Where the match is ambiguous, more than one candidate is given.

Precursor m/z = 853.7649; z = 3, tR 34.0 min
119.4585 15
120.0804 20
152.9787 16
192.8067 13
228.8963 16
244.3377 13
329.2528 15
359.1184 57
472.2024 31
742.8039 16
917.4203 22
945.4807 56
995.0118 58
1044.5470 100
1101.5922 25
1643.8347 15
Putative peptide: DNEIVVYTRVPAGVEWANIEER
Match probability: 60%
Precursor neutral mass: 2558.273 Da
Annotated peaks: [(1044.5470, "y18++"), (995.0118, "y17++"), (359.1184, "b3"), (945.4807, "y16++"), (472.2024, "b4"), (917.4203, "b8-NH3")]

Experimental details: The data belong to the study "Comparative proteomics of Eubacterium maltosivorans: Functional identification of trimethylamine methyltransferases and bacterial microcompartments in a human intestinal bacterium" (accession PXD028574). The sample was taken from Eubacterium maltosivorans. Cell pellets were sonicated, reduced (DTT), denatured (urea), alkylated (acrylamide), cleaned up by PAC on speedbeads, trypsin-digested overnight; peptides analysed by nanoLC-MS/MS on an Orbitrap Exploris 480. Sample details: material: cells; medium: basal medium with 2.5 g/L peptone and 2.5 g/L yeast extract; treatment: carnitine; dose: 20 mM; time: late exponential phase. Digestion of the proteins employed trypsin. Recorded with HCD fragmentation (instrument: Orbitrap Exploris 480).